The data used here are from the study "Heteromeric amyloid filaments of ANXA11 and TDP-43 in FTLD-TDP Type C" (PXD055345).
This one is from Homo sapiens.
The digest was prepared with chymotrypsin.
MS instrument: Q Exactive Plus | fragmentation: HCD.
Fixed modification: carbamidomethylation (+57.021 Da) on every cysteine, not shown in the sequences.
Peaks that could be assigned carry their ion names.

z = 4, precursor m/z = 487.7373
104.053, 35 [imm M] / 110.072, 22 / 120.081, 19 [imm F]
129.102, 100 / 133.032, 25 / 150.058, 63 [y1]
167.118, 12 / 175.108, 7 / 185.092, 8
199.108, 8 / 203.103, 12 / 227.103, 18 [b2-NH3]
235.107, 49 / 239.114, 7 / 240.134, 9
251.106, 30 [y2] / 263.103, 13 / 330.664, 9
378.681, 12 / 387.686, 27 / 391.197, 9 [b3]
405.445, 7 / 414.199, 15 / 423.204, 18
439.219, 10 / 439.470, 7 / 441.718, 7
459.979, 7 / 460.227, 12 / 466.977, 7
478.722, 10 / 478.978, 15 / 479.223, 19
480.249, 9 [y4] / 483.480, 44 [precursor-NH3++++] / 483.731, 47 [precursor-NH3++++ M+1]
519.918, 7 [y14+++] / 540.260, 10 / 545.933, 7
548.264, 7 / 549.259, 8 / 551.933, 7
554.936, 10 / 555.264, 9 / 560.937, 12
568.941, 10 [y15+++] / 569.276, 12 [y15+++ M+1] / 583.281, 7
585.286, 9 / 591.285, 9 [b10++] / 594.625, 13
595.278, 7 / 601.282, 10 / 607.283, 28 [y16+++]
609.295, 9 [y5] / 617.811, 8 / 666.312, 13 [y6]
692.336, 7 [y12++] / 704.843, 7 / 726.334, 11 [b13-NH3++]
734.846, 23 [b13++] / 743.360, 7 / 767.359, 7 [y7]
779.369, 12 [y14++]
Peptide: KDFSSSKRMNTGEKTTM
Match confidence: 0.99
Modified residues: none
Elemental formula: C79H134N24O29S2
Calculated mass: 1946.9190 Da
Precursor error: +0.6 ppm
Share of listed intensity explained: 42%
Bonds covered: 10 of 16
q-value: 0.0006
Species: Homo sapiens
Stretches of unproven order: S6-N10, K14-T15